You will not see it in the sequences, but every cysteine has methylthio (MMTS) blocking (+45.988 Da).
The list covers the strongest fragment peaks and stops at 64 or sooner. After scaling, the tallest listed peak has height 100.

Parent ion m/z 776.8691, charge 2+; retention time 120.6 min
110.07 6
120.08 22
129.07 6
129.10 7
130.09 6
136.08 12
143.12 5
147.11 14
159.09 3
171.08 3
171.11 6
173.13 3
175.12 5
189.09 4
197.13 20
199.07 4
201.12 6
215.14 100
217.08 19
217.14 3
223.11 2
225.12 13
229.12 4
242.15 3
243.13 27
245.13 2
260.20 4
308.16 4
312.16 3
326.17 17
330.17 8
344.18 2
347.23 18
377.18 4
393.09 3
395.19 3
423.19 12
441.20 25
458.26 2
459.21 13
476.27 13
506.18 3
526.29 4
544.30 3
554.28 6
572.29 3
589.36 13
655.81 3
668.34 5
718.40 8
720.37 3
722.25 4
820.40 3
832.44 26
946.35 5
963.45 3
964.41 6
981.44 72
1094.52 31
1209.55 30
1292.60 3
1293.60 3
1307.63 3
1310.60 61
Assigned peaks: 215.14 [a2] | 981.44 [y8] | 1310.60 [y11] | 1094.52 [y9] | 1209.55 [y10] | 243.13 [b2] | 832.44 [y7] | 441.20 [b4-H2O] | 217.08 [TD internal] | 347.23 [y3] | 326.17 [b3-H2O] | 147.11 [y1] | 459.21 [b4] | 589.36 [y5] | 225.12 [b2-H2O] | 476.27 [y4] | 718.40 [y6] | 330.17 [ITD internal] | 129.10 [y1-H2O] | 201.12 [SL internal] | 964.41 [y8-NH3] | 554.28 [b5-H2O] | 130.09 [y1-NH3] | 260.20 [y2] | 189.09 [TD-CO internal] | 199.07 [TD-H2O internal] | 229.12 [DL internal] | 173.13 [SL-CO internal] | 572.29 [b5] | 544.30 [a5] | 1293.60 [y11-H2O isotope] | 312.16 [ITD-H2O internal] | 393.09 [CNE internal] | 1292.60 [y11-H2O] | 458.26 [y4-H2O] | 344.18 [b3]
Candidate peptides:
* EITDLCNELESLK (near certain)
Modifications: only the fixed ones
Chemical formula: C64H109N15O25S2
Calculated mass: 1551.7160 Da
Precursor error: +4.9 ppm
Bonds covered: 11 of 12
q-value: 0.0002
Protein match: Kinectin 1 (Ktn1, A0A8I6A4W2)
Location: 981-993

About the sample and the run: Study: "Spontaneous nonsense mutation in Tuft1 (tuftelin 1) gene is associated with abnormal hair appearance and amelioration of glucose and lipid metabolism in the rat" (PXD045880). The sample is from Rattus norvegicus. Recorded for this sample: strain: BXH6 recombinant inbred; material: liver; genotype: wild type. The sample was digested using trypsin. Instrument: Orbitrap Exploris 480 (fragmentation by HCD).